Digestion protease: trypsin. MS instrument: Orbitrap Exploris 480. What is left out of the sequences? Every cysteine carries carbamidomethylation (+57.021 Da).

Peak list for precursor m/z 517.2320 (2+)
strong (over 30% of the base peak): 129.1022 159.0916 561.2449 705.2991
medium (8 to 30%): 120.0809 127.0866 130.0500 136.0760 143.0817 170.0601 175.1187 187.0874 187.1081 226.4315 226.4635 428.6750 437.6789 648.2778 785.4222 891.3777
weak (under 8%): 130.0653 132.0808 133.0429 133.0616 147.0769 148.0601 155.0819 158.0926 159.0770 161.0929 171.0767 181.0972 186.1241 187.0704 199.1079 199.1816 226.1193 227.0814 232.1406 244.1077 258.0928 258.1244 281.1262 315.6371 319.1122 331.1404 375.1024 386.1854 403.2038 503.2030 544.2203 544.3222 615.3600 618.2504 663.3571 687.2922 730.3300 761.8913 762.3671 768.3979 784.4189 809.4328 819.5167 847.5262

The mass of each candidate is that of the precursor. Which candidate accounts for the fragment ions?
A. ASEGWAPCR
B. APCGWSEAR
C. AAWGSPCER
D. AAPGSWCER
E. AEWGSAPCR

C, namely AAWGSPCER.

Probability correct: 98%
Peak assignments: 133.04 = C(cam) immonium, 143.08 = b2, 158.09 = y1-17, 159.09 = W immonium, 175.12 = y1, 244.11 = WG internal, 258.09 = PC internal, 258.12 = AW internal, 281.13 = y4^2+, 315.64 = y5-18^2+, 331.14 = WGS internal, 386.19 = b4, 437.68 = y7-17^2+, 544.22 = y4-17, 561.24 = y4, 648.28 = y5, 687.29 = y6-18, 705.30 = y6, 891.38 = y7